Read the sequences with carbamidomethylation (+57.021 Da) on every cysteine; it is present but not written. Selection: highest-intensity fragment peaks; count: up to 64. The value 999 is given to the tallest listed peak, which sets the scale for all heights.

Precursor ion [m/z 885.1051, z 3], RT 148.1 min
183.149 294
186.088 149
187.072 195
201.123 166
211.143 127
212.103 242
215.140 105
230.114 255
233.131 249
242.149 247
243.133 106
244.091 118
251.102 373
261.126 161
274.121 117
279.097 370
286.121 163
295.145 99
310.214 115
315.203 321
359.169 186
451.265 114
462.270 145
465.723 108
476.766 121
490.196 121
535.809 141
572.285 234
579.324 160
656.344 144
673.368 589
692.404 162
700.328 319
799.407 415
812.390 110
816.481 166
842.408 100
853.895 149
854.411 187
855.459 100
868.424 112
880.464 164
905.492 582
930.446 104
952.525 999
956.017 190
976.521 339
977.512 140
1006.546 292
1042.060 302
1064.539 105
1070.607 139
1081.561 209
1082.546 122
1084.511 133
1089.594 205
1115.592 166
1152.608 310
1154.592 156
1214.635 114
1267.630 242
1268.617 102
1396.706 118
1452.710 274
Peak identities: [(451.265, "y3 +YLR"), (579.324, "y4 +Q"), (692.404, "y5 +L"), (855.459, "y6 +Y"), (952.525, "y7 +P"), (476.766, "y7^2"), (1081.561, "y8 +E"), (1152.608, "y9 +A"), (1267.630, "y10 +D"), (1452.710, "y12 +GQ"), (1082.546, "y19^2"), (261.126, "b2 +M[+15.9949]L"), (490.196, "b5 +GGD"), (700.328, "b7 +PI"), (799.407, "b8 +V"), (930.446, "b9 +M"), (1064.539, "y8-NH3"), (1084.511, "b11-H2O"), (233.131, "a2"), (310.214, "int. PIV")]
Rank 1: M[+15.9949]LGGDPIVMATVGQDAEPYLQYLR
Confidence in the match: almost certain
PTMs: oxidation on M1
Formula: C117H185N29O37S2
Calculated mass: 2652.2928 Da
Mass error: +0.3 ppm
Intensity explained: 34%
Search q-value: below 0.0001
Protein match: Carbohydrate kinase, PfkB family (Rmet_3069, Q1LIT5)
Precursor neutral mass: 2652.293 Da

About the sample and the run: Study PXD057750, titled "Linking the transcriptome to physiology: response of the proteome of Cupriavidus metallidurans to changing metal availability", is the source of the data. Species sampled: Cupriavidus metallidurans CH34. Sample details: medium: Tris-buffered mineral salt medium with sodium gluconate. Digestion was done with trypsin. Data were collected with HCD fragmentation on Orbitrap Exploris 480.